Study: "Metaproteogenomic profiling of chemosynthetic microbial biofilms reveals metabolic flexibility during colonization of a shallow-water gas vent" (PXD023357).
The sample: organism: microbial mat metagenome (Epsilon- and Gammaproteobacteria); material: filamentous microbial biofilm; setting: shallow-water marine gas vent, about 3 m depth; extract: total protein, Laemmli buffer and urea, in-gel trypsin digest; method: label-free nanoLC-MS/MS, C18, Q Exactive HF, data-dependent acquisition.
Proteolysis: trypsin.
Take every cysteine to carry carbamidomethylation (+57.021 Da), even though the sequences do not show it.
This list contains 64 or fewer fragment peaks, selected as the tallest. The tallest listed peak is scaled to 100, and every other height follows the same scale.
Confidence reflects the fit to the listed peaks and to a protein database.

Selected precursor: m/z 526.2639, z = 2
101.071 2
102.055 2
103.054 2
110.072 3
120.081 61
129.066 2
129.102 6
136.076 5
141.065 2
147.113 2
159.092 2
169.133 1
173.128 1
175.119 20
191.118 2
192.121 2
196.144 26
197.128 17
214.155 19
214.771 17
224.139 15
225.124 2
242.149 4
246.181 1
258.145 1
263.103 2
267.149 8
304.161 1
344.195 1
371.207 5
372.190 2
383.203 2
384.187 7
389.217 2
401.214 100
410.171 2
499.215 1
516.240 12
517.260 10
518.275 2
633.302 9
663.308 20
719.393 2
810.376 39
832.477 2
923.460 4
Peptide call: QLFFDPER
Posterior probability: 99%
Share of listed intensity explained: 77%; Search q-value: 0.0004
Interpreted peaks:
101.071 2 a1
102.055 2 E immonium
103.054 2 unassigned
110.072 3 unassigned
120.081 61 F immonium
129.066 2 unassigned
129.102 6 unassigned
136.076 5 unassigned
141.065 2 unassigned
147.113 2 unassigned
159.092 2 unassigned
169.133 1 unassigned
173.128 1 unassigned
175.119 20 y1
191.118 2 unassigned
192.121 2 unassigned
196.144 26 unassigned
197.128 17 unassigned
214.155 19 a2
214.771 17 unassigned
224.139 15 b2-H2O
225.124 2 b2-NH3
242.149 4 b2
246.181 1 unassigned
258.145 1 unassigned
263.103 2 FD internal
267.149 8 unassigned
304.161 1 y2
344.195 1 unassigned
371.207 5 b3-H2O
372.190 2 b3-NH3
383.203 2 y3-H2O
384.187 7 y3-NH3
389.217 2 b3
401.214 100 y3
410.171 2 FFD internal
499.215 1 y4-NH3
516.240 12 y4
517.260 10 parent-H2O^2
518.275 2 b4-H2O
633.302 9 b5-H2O
663.308 20 y5
719.393 2 unassigned
810.376 39 y6
832.477 2 unassigned
923.460 4 y7